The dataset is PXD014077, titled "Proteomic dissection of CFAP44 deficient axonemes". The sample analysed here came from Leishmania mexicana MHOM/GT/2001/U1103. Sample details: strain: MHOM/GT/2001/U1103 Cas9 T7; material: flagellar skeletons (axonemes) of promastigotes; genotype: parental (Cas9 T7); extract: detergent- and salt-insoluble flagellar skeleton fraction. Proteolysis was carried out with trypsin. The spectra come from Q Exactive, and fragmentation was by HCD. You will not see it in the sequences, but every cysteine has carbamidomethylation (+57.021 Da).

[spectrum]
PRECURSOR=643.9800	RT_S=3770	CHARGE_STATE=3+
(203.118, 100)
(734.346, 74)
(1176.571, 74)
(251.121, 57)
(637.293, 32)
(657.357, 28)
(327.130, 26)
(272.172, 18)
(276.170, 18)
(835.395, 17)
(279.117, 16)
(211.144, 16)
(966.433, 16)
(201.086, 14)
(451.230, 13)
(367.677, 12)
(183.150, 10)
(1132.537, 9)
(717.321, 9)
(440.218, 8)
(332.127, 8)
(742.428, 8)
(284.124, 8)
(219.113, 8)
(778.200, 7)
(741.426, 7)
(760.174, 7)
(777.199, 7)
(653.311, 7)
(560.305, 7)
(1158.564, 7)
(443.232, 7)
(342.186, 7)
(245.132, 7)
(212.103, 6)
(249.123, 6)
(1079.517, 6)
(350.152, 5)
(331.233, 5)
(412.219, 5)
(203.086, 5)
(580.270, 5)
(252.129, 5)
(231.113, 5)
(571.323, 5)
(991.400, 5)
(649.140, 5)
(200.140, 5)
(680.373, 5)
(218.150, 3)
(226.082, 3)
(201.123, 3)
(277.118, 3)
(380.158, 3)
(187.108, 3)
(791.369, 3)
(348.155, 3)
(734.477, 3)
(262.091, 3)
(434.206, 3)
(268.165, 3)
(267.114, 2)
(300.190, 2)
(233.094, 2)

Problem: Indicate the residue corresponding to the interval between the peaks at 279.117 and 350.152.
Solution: For a gap of 71.035, the match is alanine (A), with residue mass 71.037.

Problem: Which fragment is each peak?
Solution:
183.150  internal-PL-CO
201.086  internal-AE
203.086  internal-MA
211.144  internal-PL
233.094  internal-MT
245.132  internal-LM
249.123  internal-EF-CO
251.121  a2
276.170  internal-FK
277.118  internal-EF
279.117  b2
284.124  internal-PGE
332.127  internal-MAE
342.186  internal-PLM
348.155  internal-AEF
350.152  b3
367.677  y6 2+
434.206  y3-NH3
443.232  internal-PLMT
451.230  y3
580.270  y4
637.293  y5
717.321  y6-NH3
734.346  y6
835.395  y7
966.433  y8
1079.517  y9
1158.564  y10-H2O
1176.571  y10

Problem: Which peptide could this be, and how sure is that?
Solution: FMAEFKPLMTPGEFER (prob. 0.99)

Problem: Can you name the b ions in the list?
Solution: b2 and b3.

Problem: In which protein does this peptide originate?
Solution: Galactokinase-like protein (LMXM_34_2740, E9B6F3), residues 322 to 337.

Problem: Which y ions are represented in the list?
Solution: y3, y4, y5, y6, y7, y8, y9 and y10.